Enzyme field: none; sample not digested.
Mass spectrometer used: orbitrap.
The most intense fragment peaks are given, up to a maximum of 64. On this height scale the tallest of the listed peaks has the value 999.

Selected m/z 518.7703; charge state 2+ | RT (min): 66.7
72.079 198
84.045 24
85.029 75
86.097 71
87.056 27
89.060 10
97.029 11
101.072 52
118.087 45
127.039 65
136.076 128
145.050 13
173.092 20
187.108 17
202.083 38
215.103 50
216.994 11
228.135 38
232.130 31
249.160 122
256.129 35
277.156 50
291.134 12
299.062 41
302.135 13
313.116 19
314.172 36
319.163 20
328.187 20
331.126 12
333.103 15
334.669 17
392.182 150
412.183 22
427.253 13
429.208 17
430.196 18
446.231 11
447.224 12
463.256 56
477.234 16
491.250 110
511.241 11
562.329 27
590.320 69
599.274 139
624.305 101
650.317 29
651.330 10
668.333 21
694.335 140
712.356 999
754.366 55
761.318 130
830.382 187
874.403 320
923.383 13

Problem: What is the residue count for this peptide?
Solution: The peptide has 9 residues.

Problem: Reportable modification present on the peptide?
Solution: No reportable modification.

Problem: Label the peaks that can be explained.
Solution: 72.08 (immonium V); 84.05 (immonium Q-17); 86.10 (immonium L/I); 87.06 (immonium N); 101.07 (immonium Q); 118.09 (y(1)); 136.08 (immonium Y); 215.10 (y(2)-17); 232.13 (y(2)); 249.16 (a(2)); 277.16 (b(2)); 302.14 (y(3)-17); 314.17 (internal DVV); 319.16 (y(3)); 328.19 (internal LDV); 392.18 (b(3)); 427.25 (internal LDVV); 429.21 (y(4)-18); 430.20 (y(4)-17); 447.22 (y(4)); 463.26 (a(4)); 491.25 (b(4)); 562.33 (a(5)); 590.32 (b(5))

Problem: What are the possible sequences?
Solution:
#1 YLDVVQSNV (99%)

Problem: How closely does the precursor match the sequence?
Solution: With a calculated m/z of 518.7691, the error comes to +2.3 ppm.

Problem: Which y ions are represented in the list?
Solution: y1, y2, y3 and y4.